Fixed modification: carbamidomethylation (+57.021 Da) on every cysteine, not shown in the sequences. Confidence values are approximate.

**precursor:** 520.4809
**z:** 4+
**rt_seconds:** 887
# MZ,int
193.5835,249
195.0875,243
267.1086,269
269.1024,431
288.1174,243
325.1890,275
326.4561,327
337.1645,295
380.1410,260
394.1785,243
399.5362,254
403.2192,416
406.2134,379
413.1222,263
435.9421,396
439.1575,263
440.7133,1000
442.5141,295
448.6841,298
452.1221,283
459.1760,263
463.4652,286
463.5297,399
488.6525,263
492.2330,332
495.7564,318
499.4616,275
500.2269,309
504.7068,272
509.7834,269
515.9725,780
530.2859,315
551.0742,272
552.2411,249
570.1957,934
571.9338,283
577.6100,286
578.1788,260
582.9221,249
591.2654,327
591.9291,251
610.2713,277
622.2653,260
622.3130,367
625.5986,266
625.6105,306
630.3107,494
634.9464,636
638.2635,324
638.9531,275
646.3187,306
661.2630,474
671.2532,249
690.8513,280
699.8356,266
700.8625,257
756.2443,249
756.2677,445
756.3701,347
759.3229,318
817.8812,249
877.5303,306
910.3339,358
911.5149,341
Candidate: MHEGDEGPGHHHKPGLGEGT
Match probability: 90%
Chemical formula: C86H127N29O30S
Calculated mass: 2077.9024 Da
Precursor mass error: -3.8 ppm
Matched intensity: 30%
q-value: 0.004
Species: Homo sapiens
Precursor neutral mass: 2077.894 Da
Peak identities:
mz,ion
269.1024,b2
288.1174,y3-H2O
325.1890,int(PGLG)
380.1410,b3-H2O
403.2192,int(HHK)
439.1575,int(HEGD)
515.9725,precursor-H2O++++
570.1957,b5
591.9291,b17+++
630.3107,y7
634.9464,b18+++
661.2630,b12++
690.8513,y14++
756.2677,b7
910.3339,b9

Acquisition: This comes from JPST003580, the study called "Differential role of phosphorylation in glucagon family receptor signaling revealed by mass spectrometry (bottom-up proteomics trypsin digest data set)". The biological source of the sample is Homo sapiens. Experimental condition: strain: FreeStyle 293-F; material: cells; treatment: vehicle (DMSO); time: 10 min. The protein sample was treated with trypsin for digestion.